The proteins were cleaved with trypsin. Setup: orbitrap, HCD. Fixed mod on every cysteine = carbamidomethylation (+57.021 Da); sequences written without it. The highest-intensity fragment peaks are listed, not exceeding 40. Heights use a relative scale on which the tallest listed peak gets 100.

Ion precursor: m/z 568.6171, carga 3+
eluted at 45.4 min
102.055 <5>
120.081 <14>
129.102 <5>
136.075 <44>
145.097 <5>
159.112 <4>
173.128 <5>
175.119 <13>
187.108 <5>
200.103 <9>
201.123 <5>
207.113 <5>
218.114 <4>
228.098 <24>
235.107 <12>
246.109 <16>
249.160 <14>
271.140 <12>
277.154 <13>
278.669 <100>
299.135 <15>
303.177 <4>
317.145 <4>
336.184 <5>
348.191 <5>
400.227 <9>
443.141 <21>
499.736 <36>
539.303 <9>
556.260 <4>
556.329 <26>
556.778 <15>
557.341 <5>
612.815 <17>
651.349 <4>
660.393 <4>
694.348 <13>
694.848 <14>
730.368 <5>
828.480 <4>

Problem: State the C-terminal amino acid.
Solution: It is arginine (R).

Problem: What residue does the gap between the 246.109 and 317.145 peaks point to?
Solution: The interval measures 71.036 and matches alanine (A), residue mass 71.037.

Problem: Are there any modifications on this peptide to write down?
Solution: Negative.

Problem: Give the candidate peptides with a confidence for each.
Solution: SGTAYLLPDDDPRQR [firm, 99%]

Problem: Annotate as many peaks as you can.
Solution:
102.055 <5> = n/a
120.081 <14> = n/a
129.102 <5> = n/a
136.075 <44> = imm(Y)
145.097 <5> = n/a
159.112 <4> = n/a
173.128 <5> = n/a
175.119 <13> = y1
187.108 <5> = n/a
200.103 <9> = n/a
201.123 <5> = n/a
207.113 <5> = int(AY-CO)
218.114 <4> = a3
228.098 <24> = b3-H2O
235.107 <12> = int(AY)
246.109 <16> = b3
249.160 <14> = int(YL-CO)
271.140 <12> = n/a
277.154 <13> = int(YL)
278.669 <100> = y4²⁺
299.135 <15> = b4-H2O
303.177 <4> = y2
317.145 <4> = b4
336.184 <5> = y5²⁺
348.191 <5> = int(AYL)
400.227 <9> = n/a
443.141 <21> = int(PDDD)
499.736 <36> = y8²⁺
539.303 <9> = y4-NH3
556.260 <4> = n/a
556.329 <26> = y4
556.778 <15> = n/a
557.341 <5> = n/a
612.815 <17> = y10²⁺
651.349 <4> = n/a
660.393 <4> = n/a
694.348 <13> = y11²⁺
694.848 <14> = y11²⁺ iso1
730.368 <5> = n/a
828.480 <4> = n/a

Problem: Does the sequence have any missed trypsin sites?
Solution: The enzyme failed to cut after R13, giving a count of 1.